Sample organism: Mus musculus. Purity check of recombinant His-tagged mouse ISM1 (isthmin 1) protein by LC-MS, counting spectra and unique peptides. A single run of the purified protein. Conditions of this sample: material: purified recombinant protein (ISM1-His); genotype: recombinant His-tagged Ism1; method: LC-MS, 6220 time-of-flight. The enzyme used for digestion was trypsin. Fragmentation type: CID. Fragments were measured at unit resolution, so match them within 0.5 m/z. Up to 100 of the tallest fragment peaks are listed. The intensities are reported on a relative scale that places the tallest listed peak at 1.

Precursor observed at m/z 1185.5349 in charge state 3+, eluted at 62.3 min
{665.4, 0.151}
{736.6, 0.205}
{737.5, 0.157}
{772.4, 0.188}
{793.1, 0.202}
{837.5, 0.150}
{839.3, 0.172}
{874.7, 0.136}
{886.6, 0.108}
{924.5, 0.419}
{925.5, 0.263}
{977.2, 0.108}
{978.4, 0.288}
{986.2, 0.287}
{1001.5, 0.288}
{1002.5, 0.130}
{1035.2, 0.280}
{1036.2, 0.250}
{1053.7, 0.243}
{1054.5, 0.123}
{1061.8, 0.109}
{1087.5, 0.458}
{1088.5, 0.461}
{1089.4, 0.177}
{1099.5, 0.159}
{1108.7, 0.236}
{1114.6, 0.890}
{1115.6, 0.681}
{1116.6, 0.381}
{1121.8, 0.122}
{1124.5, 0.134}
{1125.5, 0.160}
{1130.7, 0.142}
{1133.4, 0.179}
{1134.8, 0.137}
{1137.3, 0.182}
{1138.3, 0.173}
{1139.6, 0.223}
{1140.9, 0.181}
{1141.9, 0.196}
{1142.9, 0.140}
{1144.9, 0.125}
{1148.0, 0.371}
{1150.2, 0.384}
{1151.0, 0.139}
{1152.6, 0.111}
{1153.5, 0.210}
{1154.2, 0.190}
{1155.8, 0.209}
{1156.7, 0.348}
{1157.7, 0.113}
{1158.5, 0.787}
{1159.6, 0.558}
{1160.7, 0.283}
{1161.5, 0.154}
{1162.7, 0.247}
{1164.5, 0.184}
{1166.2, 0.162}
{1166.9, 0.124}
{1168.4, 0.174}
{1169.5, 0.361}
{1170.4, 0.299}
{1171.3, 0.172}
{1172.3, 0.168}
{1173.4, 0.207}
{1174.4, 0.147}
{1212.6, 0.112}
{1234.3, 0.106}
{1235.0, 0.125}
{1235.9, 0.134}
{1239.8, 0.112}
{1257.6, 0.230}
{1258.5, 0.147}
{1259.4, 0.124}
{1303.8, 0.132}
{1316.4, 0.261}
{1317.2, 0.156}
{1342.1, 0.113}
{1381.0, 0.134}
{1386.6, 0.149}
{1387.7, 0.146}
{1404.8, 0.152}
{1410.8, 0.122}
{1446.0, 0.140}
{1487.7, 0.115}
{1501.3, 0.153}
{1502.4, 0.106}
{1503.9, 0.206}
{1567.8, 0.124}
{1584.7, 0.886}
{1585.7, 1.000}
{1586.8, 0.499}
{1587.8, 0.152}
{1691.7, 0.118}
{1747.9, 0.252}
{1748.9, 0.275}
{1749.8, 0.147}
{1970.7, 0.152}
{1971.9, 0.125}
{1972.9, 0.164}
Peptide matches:
1. YMHKVINDLPSC[+47.9847]PC[+71.0371]SYPTEVAYSTADIFDR - unlikely, 35%
2. none of these - likely, 65%
Measured neutral mass: 3553.583 Da
Matched peaks: 665.4 [y5], 772.4 [b6], 793.1 [y14²⁺], 837.5 [y7], 874.7 [y15²⁺], 924.5 [y8], 925.5 [y8 13C], 986.2 [b16²⁺], 1001.5 [b8], 1002.5 [b8 13C], 1053.7 [y18²⁺], 1087.5 [y9], 1114.6 [b9], 1115.6 [b9 13C], 1158.5 [y10], 1159.6 [y10 13C], 1257.6 [y11], 1258.5 [y11 13C], 1316.4 [b22²⁺], 1386.6 [y12], 1387.7 [y12 13C], 1446.0 [b25²⁺], 1487.7 [y13], 1584.7 [y14], 1585.7 [y14 13C], 1747.9 [y15], 1748.9 [y15 13C]